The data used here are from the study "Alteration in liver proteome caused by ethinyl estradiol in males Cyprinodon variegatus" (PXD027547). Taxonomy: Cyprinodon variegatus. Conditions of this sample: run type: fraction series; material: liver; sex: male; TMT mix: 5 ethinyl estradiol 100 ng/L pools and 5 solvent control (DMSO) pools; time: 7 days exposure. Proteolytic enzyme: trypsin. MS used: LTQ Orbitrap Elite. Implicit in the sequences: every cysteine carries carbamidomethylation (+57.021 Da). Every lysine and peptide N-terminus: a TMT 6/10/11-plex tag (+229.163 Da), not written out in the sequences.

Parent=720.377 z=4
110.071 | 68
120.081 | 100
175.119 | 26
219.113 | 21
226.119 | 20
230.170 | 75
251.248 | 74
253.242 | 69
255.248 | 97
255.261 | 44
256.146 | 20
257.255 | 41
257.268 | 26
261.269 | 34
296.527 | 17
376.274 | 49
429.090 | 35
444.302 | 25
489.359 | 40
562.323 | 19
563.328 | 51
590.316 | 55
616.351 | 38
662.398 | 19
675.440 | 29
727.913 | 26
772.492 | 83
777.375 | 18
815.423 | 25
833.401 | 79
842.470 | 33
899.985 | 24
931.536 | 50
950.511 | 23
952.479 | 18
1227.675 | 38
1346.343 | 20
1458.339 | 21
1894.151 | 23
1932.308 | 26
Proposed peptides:
1. TLGDCGFTNQTARPQAPATVGLAFR (good, 90%)
Modified residues: only the fixed ones | Monoisotopic mass: 2877.4759 Da | Share of listed intensity explained: 35% | Protein: Elongin-B (A0A3Q2CGI2) | Residues: 51-75 | Stretches of unproven order: T1-L2, G3-D4, C5-G6, F7-N9, Q10-T11, A12-R13, P14-A16, P17-T19, G21-F24
Ion assignments: F immonium (120.08); y1 (175.12); intact tag (230.17); b2 (444.30); y5 (563.33); b4 (616.35); y6 (662.40); y14++ (727.91); b6 (833.40); y16++ (842.47); y9 (931.54); y12 (1227.68)